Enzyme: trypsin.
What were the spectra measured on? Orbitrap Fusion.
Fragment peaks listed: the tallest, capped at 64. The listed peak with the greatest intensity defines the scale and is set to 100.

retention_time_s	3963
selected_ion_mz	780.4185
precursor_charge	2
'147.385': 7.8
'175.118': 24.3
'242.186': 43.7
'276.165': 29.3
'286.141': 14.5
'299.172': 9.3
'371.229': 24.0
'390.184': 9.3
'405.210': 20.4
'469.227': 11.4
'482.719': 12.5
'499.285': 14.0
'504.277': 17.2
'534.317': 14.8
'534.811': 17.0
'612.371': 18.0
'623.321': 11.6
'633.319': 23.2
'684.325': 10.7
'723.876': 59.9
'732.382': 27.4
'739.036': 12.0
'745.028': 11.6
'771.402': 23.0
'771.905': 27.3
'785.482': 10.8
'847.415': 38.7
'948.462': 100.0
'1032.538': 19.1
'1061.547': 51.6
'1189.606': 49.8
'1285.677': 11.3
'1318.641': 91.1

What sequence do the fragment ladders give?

Given a precursor m/z of 780.4185 and a charge of 2+, the neutral mass equals 1558.822 Da.

y series, reading in from the C-terminus, initial value water plus a proton (19.018):
y1 175.118: +156.100 = R
y2 276.165: +101.047 = T
y3 405.210: +129.045 = E
y4 504.277: +99.067 = V
y5 633.319: +129.042 = E
y6 732.382: +99.063 = V
y7 847.415: +115.033 = D
y8 948.462: +101.047 = T
y9 1061.547: +113.085 = L/I
y10 1189.606: +128.059 = Q
y11 1318.641: +129.035 = E
From the final y ion to the full peptide (MH+): 241.19 = maybe K + L/I; order not shown

b ladder, read from the N-terminal end, beginning with a proton (1.007):
b2 242.186: +241.179 = maybe K + L/I; order not shown
b3 371.229: +129.043 = E
b4 499.285: +128.056 = Q
b5 612.371: +113.086 = L/I

Putting the steps together: [241.179 Da]EQLTDVEVETR. This is not a full sequence. L stands for leucine or isoleucine, which have the same mass.

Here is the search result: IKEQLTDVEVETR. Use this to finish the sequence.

IK weighs 241.179, for the gap of 241.179.
The peptide's calculated mass is 1558.820 Da.

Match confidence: 0.99
Fragment assignments:
  175.118 y1
  242.186 b2
  276.165 y2
  371.229 b3
  405.210 y3
  499.285 b4
  504.277 y4
  612.371 b5
  633.319 y5
  723.876 y12 2+
  732.382 y6
  771.905 precursor-NH3 2+
  847.415 y7
  948.462 y8
  1061.547 y9
  1189.606 y10
  1318.641 y11